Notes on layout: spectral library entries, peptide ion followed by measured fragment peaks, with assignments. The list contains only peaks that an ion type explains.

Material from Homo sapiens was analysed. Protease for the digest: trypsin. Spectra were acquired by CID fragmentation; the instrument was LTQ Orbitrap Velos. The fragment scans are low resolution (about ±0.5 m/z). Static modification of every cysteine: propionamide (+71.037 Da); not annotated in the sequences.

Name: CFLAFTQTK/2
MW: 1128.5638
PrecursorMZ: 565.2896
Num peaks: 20
293.94 260 a2
321.95 269 b2
376.09 29 y3
435.14 495 b3
436.17 20 b3 M+1
477.20 209 y4
506.22 142 b4
556.14 160 precursor-H2O²⁺
624.34 471 y5
653.30 91 b5
677.35 22 y6-H2O
695.38 765 y6
696.46 50 y6 M+1
736.48 18 b6-H2O
754.33 23 b6
790.53 25 y7-H2O
808.49 999 y7
809.41 103 y7 M+1
955.59 37 y8
983.50 21 b8
Estimated probability: 99%

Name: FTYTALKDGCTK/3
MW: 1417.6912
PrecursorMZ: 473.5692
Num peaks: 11
221.15 92 a2
249.24 82 b2
361.81 25 y6²⁺
391.09 26 y10³⁺
453.70 41 y8²⁺
504.41 72 y9²⁺
585.81 999 y10²⁺
594.07 65 y5
595.23 21 y5 M+1
627.40 28 y11-H2O²⁺
636.34 302 y11²⁺
Estimated probability: 99%